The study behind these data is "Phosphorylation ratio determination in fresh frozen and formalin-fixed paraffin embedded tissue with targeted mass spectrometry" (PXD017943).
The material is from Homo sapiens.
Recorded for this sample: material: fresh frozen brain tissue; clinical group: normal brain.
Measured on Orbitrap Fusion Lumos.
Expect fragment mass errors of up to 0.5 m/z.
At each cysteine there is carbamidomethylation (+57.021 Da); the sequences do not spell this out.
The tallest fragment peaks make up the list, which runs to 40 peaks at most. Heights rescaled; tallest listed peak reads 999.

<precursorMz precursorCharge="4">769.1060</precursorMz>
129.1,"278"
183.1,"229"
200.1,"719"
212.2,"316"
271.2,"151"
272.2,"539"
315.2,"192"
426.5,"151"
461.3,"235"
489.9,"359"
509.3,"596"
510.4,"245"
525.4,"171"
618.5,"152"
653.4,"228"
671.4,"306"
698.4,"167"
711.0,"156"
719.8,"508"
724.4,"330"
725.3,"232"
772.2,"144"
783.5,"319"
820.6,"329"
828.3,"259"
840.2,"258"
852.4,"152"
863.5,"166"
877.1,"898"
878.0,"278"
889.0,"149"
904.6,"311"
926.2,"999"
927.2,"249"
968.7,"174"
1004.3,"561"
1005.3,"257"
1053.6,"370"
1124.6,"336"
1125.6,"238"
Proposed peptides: no peptide assigned